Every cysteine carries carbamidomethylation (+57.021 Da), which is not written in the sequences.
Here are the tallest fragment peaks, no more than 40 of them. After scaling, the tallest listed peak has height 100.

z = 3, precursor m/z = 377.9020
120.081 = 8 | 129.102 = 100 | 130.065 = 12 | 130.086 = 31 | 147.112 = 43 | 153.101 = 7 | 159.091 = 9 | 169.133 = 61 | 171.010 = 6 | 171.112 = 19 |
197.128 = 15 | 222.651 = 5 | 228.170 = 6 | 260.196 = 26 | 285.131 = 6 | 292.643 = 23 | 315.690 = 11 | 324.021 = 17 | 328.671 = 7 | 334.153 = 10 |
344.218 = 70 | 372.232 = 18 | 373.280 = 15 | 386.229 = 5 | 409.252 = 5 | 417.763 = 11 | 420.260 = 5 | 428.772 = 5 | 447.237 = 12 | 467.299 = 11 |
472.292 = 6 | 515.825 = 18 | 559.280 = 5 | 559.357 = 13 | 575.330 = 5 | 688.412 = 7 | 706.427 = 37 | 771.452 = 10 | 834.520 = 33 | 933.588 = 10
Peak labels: 147.112: y1 +K, 260.196: y2 +L, 373.280: y3 +L, 559.357: y4 +W, 706.427: y5 +F, 834.520: y6 +K, 417.763: y6++, 933.588: y7 +V, 467.299: y7++, 515.825: y8++ +P, 344.218: y8+++, 129.102: y1-H2O, 130.086: y1-NH3, 171.112: a2, 169.133: int(PV-CO), 197.128: int(PV), 228.170: int(VK), 334.153: int(FW), 447.237: int(FWL), 472.292: int(PVKF), 575.330: int(KFWL), 771.452: int(PVKFWL), 120.081: F immonium, 159.091: W immonium
Proposed peptide: TPVKFWLLK (confidence 99%)
Modified residues: none
Elemental formula: C58H90N12O11
Monoisotopic mass: 1130.6852 Da
Matched intensity: 80%
Protein match: UDP-glucose:glycoprotein glucosyltransferase 2 (UGGT2, Q9NYU1)

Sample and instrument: Species: Homo sapiens. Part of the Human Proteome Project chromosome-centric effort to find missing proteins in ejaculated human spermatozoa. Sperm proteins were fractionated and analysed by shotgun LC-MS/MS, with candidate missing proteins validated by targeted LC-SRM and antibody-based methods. Experimental condition: material: ejaculated spermatozoa. The protein sample was treated with trypsin for digestion. Ions fragmented via HCD.